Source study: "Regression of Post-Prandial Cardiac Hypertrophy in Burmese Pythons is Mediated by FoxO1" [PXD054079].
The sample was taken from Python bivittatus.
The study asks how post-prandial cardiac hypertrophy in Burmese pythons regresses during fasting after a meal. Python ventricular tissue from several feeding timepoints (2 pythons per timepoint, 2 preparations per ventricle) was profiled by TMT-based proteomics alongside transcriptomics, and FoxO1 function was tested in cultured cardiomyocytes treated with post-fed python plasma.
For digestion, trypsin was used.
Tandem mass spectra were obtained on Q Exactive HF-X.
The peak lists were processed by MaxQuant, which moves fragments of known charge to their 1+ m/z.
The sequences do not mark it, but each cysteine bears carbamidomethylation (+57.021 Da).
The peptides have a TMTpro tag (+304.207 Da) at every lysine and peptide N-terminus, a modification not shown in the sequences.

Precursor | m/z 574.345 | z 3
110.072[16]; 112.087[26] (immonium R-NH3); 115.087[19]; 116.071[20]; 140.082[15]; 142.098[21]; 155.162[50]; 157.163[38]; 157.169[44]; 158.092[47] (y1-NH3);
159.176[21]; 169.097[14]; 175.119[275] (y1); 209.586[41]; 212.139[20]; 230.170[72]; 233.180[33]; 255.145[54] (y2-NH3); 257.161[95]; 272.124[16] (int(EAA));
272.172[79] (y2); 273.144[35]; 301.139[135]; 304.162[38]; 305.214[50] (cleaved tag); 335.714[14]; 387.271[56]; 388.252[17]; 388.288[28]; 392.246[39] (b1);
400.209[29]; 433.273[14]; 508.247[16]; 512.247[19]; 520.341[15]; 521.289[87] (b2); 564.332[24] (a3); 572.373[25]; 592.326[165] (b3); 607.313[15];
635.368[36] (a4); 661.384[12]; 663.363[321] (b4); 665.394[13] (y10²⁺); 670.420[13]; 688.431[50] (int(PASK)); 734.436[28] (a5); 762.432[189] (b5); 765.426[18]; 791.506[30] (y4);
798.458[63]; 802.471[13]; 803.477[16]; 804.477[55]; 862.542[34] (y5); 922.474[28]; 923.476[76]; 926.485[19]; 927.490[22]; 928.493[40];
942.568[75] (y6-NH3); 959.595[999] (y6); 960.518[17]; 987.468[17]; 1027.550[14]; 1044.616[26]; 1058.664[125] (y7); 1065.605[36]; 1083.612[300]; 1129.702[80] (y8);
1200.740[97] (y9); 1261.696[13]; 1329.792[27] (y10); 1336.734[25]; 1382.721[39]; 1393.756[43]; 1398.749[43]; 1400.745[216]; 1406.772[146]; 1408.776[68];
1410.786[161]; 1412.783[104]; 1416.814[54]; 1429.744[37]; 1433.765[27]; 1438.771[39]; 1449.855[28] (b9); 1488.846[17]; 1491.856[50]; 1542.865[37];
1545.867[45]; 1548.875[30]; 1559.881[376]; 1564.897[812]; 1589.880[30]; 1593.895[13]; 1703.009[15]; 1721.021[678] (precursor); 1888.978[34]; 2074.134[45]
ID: SEAAVPASKPR
Probability correct: 99%
Other possibilities: -
Modifications: only the fixed ones; Formula: C63[13C]14H131N17[15N]4O22; Theoretical neutral mass: 1720.0129 Da; Bonds covered: 9 of 10; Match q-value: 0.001; Species: Python bivittatus; Order taken from the database: S8-K9